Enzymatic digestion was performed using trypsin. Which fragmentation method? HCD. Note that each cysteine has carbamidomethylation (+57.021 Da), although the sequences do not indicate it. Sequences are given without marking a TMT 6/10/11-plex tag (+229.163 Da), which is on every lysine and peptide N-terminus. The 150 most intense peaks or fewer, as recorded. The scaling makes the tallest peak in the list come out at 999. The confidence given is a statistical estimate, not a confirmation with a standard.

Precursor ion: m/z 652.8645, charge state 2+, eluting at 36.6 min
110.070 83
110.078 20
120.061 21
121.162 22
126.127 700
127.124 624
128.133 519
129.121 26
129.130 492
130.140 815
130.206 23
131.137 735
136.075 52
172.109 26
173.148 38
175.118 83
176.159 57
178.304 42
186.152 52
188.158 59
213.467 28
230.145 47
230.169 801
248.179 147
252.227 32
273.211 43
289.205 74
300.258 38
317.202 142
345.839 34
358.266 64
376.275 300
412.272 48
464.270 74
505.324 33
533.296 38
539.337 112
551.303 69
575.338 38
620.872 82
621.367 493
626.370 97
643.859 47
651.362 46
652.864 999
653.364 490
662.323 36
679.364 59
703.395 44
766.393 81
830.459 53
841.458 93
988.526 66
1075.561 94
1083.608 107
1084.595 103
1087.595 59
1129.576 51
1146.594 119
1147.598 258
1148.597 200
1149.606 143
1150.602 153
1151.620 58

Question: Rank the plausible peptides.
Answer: SFSQSYK [99%]

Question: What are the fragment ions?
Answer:
652.86  precursor++
130.14  tag reporter
230.17  intact tag
131.14  tag reporter
126.13  tag reporter
127.12  tag reporter
128.13  tag reporter
129.13  tag reporter
653.36  precursor++ isotope
376.28  y_1
317.20  b_1
539.34  y_2
626.37  y_3
841.46  y_5
766.39  b_5
289.21  a_1
464.27  b_2
551.30  b_3
988.53  y_6
358.27  y_1-H2O
679.36  b_4
136.08  imm Y
643.86  precursor-H2O++
651.36  a_4
533.30  b_3-H2O